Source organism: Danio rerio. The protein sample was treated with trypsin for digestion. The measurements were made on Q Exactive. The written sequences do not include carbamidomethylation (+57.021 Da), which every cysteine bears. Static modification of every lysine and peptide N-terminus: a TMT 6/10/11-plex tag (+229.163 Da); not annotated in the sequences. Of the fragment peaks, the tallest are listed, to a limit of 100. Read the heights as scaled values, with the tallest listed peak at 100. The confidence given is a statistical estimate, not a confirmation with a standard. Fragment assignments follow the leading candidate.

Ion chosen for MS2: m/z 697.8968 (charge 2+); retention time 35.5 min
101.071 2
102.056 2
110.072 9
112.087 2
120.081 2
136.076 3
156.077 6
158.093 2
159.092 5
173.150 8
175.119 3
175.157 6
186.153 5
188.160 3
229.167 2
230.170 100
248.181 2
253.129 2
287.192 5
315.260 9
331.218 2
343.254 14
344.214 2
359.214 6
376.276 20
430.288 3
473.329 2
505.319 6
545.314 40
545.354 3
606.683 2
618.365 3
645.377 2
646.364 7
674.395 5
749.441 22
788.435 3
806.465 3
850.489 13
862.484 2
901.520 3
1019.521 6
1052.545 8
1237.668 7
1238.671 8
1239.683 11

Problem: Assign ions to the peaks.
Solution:
- 376.276: y1
- 505.319: y2
- 749.441: y4
- 850.489: y5
- 1052.545: y7
- 343.254: b1
- 430.288: b2
- 545.314: b3
- 646.364: b4
- 1019.521: b7
- 315.260: a1
- 618.365: a4
- 102.056: Imm-E
- 120.081: Imm-F
- 230.170: whole tag

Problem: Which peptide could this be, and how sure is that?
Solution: LSDTPFEK
Probability: 0.99

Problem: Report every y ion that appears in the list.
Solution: y1, y2, y4, y5 and y7.

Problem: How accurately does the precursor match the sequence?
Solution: Computed m/z 697.9002, giving -4.9 ppm error.